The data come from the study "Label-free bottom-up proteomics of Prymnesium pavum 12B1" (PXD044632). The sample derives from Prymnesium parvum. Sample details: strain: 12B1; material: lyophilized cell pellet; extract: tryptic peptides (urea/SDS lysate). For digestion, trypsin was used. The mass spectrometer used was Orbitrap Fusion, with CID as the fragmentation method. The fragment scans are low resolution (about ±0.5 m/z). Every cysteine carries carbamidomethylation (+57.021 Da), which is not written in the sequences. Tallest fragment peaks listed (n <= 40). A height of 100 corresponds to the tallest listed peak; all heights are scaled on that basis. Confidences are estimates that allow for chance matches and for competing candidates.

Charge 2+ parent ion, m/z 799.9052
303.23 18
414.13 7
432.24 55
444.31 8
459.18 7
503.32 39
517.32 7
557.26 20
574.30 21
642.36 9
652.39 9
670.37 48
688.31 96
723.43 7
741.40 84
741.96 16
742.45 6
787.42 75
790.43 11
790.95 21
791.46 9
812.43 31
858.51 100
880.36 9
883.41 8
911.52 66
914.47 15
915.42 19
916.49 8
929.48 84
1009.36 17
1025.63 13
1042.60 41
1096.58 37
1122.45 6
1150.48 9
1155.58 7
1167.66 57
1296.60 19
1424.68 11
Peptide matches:
- ADEQLLAAVNAAEQR | near certain
Error: -6.3 ppm; Explained intensity: 87%; Source protein: Uncharacterized protein (AB1Y20_007492, A0AB34IVK8); Location: 358-372; Stretches of unproven order: A1-Q4
Marked peaks:
  303.23 y2+
  432.24 y3+
  503.32 y4+
  574.30 y5+
  688.31 y6+
  787.42 y7+
  858.51 y8+
  929.48 y9+
  1042.60 y10+
  1155.58 y11+
  444.31 b4+
  557.26 b5+
  670.37 b6+
  741.40 b7+
  812.43 b8+
  911.52 b9+
  1025.63 b10+
  1096.58 b11+
  1167.66 b12+
  1296.60 b13+
  1424.68 b14+
  414.13 y3-H2O+
  652.39 b6-H2O+
  723.43 b7-H2O+
  642.36 a6+ or y12++
  790.95 prec-H2O++